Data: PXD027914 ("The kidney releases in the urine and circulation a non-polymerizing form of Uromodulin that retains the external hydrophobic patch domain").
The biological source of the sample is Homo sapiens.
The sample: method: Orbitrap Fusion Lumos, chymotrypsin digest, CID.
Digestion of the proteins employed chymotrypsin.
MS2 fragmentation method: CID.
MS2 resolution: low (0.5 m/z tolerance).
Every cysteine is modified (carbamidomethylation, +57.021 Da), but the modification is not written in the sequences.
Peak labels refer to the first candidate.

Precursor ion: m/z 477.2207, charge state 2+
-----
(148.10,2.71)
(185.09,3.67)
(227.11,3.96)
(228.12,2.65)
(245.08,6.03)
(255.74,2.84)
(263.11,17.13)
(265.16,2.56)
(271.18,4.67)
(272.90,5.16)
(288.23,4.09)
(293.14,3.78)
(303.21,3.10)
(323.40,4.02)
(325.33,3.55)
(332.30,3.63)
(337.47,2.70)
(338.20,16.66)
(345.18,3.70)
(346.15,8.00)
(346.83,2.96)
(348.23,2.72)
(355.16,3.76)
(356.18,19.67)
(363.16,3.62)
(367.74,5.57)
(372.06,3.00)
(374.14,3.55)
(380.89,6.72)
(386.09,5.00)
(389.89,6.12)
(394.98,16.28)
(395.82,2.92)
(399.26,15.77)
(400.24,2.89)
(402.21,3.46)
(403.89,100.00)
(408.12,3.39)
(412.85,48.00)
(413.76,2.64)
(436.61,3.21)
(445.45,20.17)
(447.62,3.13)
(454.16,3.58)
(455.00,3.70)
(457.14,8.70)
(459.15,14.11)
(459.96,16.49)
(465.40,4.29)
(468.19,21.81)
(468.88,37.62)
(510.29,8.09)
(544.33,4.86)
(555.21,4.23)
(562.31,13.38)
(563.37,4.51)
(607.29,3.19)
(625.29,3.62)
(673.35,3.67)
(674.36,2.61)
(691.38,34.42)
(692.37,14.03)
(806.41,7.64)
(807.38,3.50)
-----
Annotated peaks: [(148.10, "y1 +E"), (263.11, "y2 +D"), (555.21, "y4 +YE"), (271.18, "b2 +RN"), (399.26, "b3 +K"), (562.31, "b4 +Y"), (691.38, "b5 +E"), (346.15, "b5(2+)"), (806.41, "b6 +D"), (403.89, "b6(2+)"), (245.08, "y2-H2O"), (374.14, "y3-H2O"), (544.33, "b4-H2O"), (673.35, "b5-H2O"), (468.19, "p-H2O(2+)"), (400.24, "b3 isotope"), (563.37, "b4 isotope"), (692.37, "b5 isotope"), (807.38, "b6 isotope")]
Candidate: RNKYEDE - 0.99
Modifications: none
Elemental formula: C39H60N12O16
Monoisotopic mass: 952.4250 Da
Precursor mass error: +1.9 ppm
Intensity explained: 45%
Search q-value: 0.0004
Source protein: Keratin, type II cytoskeletal 1 (KRT1, P04264)